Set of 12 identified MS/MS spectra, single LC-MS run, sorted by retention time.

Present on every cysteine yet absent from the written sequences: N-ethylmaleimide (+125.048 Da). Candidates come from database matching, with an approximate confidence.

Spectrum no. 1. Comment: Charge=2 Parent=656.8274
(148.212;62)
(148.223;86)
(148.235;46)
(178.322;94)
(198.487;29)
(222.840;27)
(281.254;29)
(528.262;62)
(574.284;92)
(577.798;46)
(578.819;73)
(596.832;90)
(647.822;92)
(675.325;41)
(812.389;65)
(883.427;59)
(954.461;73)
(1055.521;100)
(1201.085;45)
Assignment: SAVTAAHTPDNTK, confident
Backbone bonds with an ion: 7 of 12
Labelled peaks: 574.284 = y5, 675.325 = y6, 812.389 = y7, 883.427 = y8, 954.461 = y9, 1055.521 = y10, 528.262 = y10++, 577.798 = y11++, 647.822 = p-H2O++

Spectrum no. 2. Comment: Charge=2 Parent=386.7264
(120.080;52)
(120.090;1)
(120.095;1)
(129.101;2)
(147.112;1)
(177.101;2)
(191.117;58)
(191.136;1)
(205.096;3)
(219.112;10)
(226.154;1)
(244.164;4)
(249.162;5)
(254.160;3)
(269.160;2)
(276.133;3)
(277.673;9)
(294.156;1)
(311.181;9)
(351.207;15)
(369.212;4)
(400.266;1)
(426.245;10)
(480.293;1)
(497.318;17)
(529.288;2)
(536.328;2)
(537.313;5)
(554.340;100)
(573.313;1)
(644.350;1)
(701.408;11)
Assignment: AFGPRPK, confident
Backbone bonds with an ion: 6 of 6
Labelled peaks: 147.112 = y1, 244.164 = y2, 400.266 = y3, 497.318 = y4, 249.162 = y4++, 554.340 = y5, 277.673 = y5++, 701.408 = y6, 351.207 = y6++, 219.112 = b2, 276.133 = b3, 529.288 = b5, 129.101 = y1-H2O, 226.154 = y2-H2O, 480.293 = y4-NH3, 537.313 = y5-NH3, 269.160 = y5-NH3++, 191.117 = a2, 177.101 = int FG-CO, 205.096 = int FG, 254.160 = int PR, 311.181 = int GPR, 120.080 = F immonium

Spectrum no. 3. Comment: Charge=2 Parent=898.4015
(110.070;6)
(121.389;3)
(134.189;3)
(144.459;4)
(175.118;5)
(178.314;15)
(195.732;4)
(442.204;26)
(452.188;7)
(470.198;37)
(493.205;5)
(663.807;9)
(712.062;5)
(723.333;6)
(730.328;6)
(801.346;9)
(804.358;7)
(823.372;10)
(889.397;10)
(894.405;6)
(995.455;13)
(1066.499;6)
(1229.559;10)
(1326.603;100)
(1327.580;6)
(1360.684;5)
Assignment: TSSGHPYATAGGAGAYGDR, fairly confident
Backbone bonds with an ion: 8 of 18
Labelled peaks: 175.118 = y1, 823.372 = y9, 894.405 = y10, 995.455 = y11, 1066.499 = y12, 1229.559 = y13, 1326.603 = y14, 663.807 = y14++, 804.358 = y17++, 470.198 = b5, 730.328 = b7, 801.346 = b8, 493.205 = y4-NH3, 723.333 = y15-H2O++, 452.188 = b5-H2O, 442.204 = a5, 889.397 = p-H2O++, 110.070 = H immonium

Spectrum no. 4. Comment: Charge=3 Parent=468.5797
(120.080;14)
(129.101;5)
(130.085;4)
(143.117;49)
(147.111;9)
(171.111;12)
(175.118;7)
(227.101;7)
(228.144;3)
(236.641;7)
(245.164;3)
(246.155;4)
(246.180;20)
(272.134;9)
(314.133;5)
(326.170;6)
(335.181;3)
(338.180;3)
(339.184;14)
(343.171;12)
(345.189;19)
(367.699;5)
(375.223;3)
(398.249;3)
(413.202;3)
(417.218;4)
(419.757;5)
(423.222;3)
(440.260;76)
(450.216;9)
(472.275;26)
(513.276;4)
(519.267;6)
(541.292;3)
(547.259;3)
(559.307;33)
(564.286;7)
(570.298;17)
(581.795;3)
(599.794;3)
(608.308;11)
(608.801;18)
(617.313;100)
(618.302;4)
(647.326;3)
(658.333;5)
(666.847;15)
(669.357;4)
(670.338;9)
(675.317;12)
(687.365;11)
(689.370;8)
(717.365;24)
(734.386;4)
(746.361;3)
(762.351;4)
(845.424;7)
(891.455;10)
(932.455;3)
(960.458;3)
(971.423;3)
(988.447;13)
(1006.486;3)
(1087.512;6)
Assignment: AVARDGFQSPEVK, confident
Backbone bonds with an ion: 12 of 12
Labelled peaks: 147.111 = y1, 246.180 = y2, 375.223 = y3, 472.275 = y4, 236.641 = y4++, 559.307 = y5, 687.365 = y6, 891.455 = y8, 1006.486 = y9, 581.795 = y10++, 617.313 = y11++, 666.847 = y12++, 171.111 = b2, 398.249 = b4, 513.276 = b5, 570.298 = b6, 717.365 = b7, 845.424 = b8, 932.455 = b9, 129.101 = y1-H2O, 130.085 = y1-NH3, 541.292 = y5-H2O, 669.357 = y6-H2O, 670.338 = y6-NH3, 335.181 = y6-H2O++, 608.308 = y11-H2O++, 608.801 = y11-NH3++, 658.333 = y12-NH3++, 143.117 = a2, 689.370 = a7, 227.101 = int PE, 228.144 = int AR, 272.134 = int RD, 314.133 = int SPE, 326.170 = int PEV, 343.171 = int ARD, 413.202 = int SPEV, 120.080 = F immonium

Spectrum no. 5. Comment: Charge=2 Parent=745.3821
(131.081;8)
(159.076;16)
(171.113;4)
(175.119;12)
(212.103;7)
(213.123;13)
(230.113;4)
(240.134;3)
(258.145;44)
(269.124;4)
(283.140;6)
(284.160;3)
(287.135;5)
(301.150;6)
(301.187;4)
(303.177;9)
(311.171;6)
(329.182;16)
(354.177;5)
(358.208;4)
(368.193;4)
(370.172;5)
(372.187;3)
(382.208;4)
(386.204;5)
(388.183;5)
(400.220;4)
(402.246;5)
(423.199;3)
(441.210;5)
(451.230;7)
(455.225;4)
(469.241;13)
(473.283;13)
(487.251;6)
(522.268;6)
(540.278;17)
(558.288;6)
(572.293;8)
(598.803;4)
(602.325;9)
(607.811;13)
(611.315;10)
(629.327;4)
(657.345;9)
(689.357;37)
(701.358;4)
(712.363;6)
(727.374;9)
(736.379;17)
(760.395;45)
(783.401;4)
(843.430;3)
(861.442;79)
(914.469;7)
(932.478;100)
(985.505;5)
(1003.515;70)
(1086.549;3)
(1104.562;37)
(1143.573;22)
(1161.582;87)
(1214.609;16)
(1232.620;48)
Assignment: SAVAGTAATASEAVQR, confident
Backbone bonds with an ion: 14 of 15
Labelled peaks: 175.119 = y1, 303.177 = y2, 402.246 = y3, 473.283 = y4, 602.325 = y5, 689.357 = y6, 760.395 = y7, 861.442 = y8, 932.478 = y9, 1003.515 = y10, 1104.562 = y11, 1161.582 = y12, 1232.620 = y13, 159.076 = b2, 258.145 = b3, 329.182 = b4, 386.204 = b5, 487.251 = b6, 558.288 = b7, 629.327 = b8, 843.430 = y8-H2O, 914.469 = y9-H2O, 985.505 = y10-H2O, 1086.549 = y11-H2O, 1143.573 = y12-H2O, 572.293 = y12-H2O++, 1214.609 = y13-H2O, 607.811 = y13-H2O++, 657.345 = y14-H2O++, 240.134 = b3-H2O, 311.171 = b4-H2O, 368.193 = b5-H2O, 469.241 = b6-H2O, 540.278 = b7-H2O, 611.315 = b8-H2O, 712.363 = b9-H2O, 783.401 = b10-H2O, 131.081 = a2, 301.187 = a4, 358.208 = a5, 736.379 = p-H2O++, 171.113 = int AV, 212.103 = int AGT-H2O, 230.113 = int AGT, 301.150 = int AGTA

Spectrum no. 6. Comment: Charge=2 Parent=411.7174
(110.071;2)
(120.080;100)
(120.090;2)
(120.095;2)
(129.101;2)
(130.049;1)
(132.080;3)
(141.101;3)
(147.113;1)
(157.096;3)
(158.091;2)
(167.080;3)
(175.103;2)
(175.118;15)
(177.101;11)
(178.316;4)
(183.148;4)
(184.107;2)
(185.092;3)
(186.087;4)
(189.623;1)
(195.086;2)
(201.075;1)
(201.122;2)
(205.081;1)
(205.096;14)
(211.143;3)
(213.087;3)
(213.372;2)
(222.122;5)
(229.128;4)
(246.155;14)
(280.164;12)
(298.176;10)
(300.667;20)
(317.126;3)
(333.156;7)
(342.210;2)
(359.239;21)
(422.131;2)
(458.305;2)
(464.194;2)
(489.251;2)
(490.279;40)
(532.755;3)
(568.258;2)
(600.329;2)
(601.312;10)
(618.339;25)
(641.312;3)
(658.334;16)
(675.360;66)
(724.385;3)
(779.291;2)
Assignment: FGQMIAR, confident
Backbone bonds with an ion: 6 of 6
Labelled peaks: 175.118 = y1, 246.155 = y2, 359.239 = y3, 490.279 = y4, 618.339 = y5, 675.360 = y6, 205.096 = b2, 333.156 = b3, 464.194 = b4, 158.091 = y1-NH3, 229.128 = y2-NH3, 342.210 = y3-NH3, 601.312 = y5-NH3, 658.334 = y6-NH3, 177.101 = a2, 186.087 = int GQ, 317.126 = int GQM, 120.080 = F immonium

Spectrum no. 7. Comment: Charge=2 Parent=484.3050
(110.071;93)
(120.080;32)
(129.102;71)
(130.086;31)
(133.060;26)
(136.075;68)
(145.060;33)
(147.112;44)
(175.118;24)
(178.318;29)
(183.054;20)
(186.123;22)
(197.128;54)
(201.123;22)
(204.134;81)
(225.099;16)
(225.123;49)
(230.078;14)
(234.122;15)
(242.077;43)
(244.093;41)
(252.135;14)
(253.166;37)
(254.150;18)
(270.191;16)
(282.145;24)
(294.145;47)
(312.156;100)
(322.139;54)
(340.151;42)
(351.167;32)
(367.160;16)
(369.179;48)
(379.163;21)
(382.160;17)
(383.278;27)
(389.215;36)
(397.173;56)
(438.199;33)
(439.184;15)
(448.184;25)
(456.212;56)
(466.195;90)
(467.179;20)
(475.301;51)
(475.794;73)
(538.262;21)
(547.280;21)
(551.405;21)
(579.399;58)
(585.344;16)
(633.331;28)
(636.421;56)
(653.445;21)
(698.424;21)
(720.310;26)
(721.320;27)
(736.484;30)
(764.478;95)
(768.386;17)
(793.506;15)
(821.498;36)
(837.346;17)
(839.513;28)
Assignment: IRLPVGQGK, confident
Backbone bonds with an ion: 6 of 8
Labelled peaks: 147.112 = y1, 204.134 = y2, 389.215 = y4, 585.344 = y6, 698.424 = y7, 270.191 = b2, 383.278 = b3, 579.399 = b5, 636.421 = b6, 764.478 = b7, 821.498 = b8, 129.102 = y1-H2O, 130.086 = y1-NH3, 186.123 = y2-H2O, 253.166 = b2-NH3, 551.405 = a5, 736.484 = a7, 793.506 = a8, 475.301 = p-H2O++, 475.794 = p-NH3++, 254.150 = int PVG

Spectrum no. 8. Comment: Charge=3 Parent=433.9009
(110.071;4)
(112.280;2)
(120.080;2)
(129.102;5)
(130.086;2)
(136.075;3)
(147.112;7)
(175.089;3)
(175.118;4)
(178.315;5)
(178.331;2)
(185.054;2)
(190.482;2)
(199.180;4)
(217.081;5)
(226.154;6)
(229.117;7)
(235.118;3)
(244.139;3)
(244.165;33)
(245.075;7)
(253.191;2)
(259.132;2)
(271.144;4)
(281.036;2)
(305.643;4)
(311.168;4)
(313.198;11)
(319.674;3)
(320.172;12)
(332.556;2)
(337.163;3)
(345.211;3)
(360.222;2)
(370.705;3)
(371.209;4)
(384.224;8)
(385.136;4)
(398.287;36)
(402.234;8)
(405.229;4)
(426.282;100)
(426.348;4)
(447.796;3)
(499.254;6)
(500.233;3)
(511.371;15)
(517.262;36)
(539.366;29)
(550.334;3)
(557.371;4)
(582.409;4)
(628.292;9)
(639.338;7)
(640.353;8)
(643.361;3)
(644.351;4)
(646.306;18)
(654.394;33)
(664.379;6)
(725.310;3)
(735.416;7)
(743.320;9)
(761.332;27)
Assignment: RVGLLDEDGTPK, confident
Backbone bonds with an ion: 9 of 11
Labelled peaks: 147.112 = y1, 244.165 = y2, 345.211 = y3, 402.234 = y4, 517.262 = y5, 259.132 = y5++, 646.306 = y6, 761.332 = y7, 313.198 = b3, 426.282 = b4, 539.366 = b5, 654.394 = b6, 129.102 = y1-H2O, 130.086 = y1-NH3, 226.154 = y2-H2O, 384.224 = y4-H2O, 499.254 = y5-H2O, 500.233 = y5-NH3, 628.292 = y6-H2O, 743.320 = y7-H2O, 120.080 = b2-NH3++, 398.287 = a4, 511.371 = a5, 217.081 = int DE-CO, 229.117 = int LD, 245.075 = int DE

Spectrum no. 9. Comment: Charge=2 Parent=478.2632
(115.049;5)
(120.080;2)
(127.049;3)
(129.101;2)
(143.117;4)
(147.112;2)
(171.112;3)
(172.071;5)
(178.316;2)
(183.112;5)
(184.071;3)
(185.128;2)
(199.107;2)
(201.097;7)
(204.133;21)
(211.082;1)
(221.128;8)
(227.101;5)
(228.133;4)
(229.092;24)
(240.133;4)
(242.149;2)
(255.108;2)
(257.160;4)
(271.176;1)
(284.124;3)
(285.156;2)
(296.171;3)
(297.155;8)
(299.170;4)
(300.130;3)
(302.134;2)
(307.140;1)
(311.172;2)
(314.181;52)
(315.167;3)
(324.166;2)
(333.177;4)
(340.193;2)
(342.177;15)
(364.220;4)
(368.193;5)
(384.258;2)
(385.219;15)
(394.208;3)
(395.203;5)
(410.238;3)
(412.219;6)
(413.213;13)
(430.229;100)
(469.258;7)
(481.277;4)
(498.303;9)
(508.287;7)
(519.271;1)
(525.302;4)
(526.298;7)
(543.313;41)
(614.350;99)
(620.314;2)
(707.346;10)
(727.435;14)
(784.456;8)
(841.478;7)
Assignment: GGGGLALPEGK, confident
Backbone bonds with an ion: 9 of 10
Labelled peaks: 147.112 = y1, 204.133 = y2, 333.177 = y3, 430.229 = y4, 543.313 = y5, 614.350 = y6, 727.435 = y7, 364.220 = y7++, 784.456 = y8, 841.478 = y9, 115.049 = b2, 172.071 = b3, 229.092 = b4, 342.177 = b5, 413.213 = b6, 526.298 = b7, 129.101 = y1-H2O, 315.167 = y3-H2O, 412.219 = y4-H2O, 525.302 = y5-H2O, 211.082 = b4-H2O, 324.166 = b5-H2O, 395.203 = b6-H2O, 508.287 = b7-H2O, 201.097 = a4, 314.181 = a5, 385.219 = a6, 498.303 = a7, 469.258 = p-H2O++, 143.117 = int GL-CO, 171.112 = int GL, 185.128 = int LA, 199.107 = int PE-CO, 227.101 = int PE, 228.133 = int GGL, 242.149 = int GLA, 284.124 = int PEG, 285.156 = int GGGL, 299.170 = int GGLA

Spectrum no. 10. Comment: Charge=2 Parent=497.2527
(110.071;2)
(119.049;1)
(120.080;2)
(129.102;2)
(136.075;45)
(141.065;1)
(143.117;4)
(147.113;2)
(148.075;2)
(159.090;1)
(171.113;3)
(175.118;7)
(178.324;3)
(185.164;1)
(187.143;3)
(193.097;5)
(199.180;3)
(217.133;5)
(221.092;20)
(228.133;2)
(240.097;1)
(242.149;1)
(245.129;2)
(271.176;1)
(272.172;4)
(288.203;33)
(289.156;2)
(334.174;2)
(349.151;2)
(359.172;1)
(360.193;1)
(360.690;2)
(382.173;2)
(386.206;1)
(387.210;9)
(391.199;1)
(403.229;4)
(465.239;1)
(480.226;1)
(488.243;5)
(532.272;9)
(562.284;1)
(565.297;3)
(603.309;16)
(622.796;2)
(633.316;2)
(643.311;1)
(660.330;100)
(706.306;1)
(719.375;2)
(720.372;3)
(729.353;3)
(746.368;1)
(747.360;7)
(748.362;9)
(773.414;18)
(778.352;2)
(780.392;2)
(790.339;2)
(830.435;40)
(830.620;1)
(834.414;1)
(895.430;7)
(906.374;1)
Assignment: YGIGAEDLR, confident
Backbone bonds with an ion: 8 of 8
Labelled peaks: 175.118 = y1, 288.203 = y2, 403.229 = y3, 532.272 = y4, 603.309 = y5, 660.330 = y6, 773.414 = y7, 387.210 = y7++, 830.435 = y8, 221.092 = b2, 334.174 = b3, 391.199 = b4, 706.306 = b7, 271.176 = y2-NH3, 386.206 = y3-NH3, 193.097 = a2, 488.243 = p-H2O++, 143.117 = int GI-CO, 171.113 = int GI, 228.133 = int GIG, 242.149 = int IGA, 136.075 = Y immonium

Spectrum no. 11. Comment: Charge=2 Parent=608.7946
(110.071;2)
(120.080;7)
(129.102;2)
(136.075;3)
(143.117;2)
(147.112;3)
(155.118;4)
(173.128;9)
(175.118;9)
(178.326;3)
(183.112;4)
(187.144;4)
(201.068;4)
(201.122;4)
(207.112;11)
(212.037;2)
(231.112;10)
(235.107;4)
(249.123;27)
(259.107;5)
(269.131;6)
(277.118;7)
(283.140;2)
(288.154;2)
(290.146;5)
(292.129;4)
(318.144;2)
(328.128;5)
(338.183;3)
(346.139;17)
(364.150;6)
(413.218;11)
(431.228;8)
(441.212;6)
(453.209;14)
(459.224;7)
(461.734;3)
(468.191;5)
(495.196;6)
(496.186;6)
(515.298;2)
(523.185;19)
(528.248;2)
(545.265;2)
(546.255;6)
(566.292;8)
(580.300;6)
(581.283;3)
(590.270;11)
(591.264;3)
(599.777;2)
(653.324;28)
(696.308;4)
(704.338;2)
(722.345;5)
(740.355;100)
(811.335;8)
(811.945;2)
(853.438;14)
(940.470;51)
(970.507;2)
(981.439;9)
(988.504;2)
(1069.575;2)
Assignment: EFSISSLYDR, confident
Backbone bonds with an ion: 8 of 9
Labelled peaks: 175.118 = y1, 290.146 = y2, 453.209 = y3, 566.292 = y4, 653.324 = y5, 740.355 = y6, 853.438 = y7, 940.470 = y8, 277.118 = b2, 364.150 = b3, 722.345 = y6-H2O, 461.734 = y8-H2O++, 259.107 = b2-H2O, 346.139 = b3-H2O, 459.224 = b4-H2O, 546.255 = b5-H2O, 249.123 = a2, 173.128 = int SI-CO, 183.112 = int SI-H2O, 201.122 = int SI, 207.112 = int FS-CO, 235.107 = int FS, 288.154 = int SIS, 120.080 = F immonium, 136.075 = Y immonium

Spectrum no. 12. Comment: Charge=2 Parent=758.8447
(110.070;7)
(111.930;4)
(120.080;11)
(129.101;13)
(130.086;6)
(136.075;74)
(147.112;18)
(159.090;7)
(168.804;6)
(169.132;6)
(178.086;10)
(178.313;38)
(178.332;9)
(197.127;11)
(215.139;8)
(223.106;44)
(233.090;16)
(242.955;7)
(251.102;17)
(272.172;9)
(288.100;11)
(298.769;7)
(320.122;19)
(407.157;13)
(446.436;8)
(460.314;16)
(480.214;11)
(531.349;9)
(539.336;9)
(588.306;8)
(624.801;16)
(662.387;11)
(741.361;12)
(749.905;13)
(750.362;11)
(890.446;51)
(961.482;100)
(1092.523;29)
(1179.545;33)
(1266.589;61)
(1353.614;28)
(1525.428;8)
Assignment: YSSSMACMASIIK, confident
Backbone bonds with an ion: 10 of 12
Labelled peaks: 147.112 = y1, 460.314 = y4, 531.349 = y5, 662.387 = y6, 890.446 = y7, 961.482 = y8, 1092.523 = y9, 1179.545 = y10, 1266.589 = y11, 1353.614 = y12, 251.102 = b2, 129.101 = y1-H2O, 130.086 = y1-NH3, 233.090 = b2-H2O, 320.122 = b3-H2O, 407.157 = b4-H2O, 223.106 = a2, 136.075 = Y immonium

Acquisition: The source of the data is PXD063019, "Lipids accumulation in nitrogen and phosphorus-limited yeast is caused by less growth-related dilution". The study's record names Yarrowia lipolytica and Rhodotorula toruloides. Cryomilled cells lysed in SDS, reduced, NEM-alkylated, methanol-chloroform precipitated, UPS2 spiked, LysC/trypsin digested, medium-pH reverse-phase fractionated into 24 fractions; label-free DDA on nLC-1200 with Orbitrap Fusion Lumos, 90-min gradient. Experimental condition: strain: IFO0880; material: cells; method: label-free data-dependent acquisition, Orbitrap Fusion Lumos. The proteins were cleaved with trypsin. Precursors were fragmented using HCD.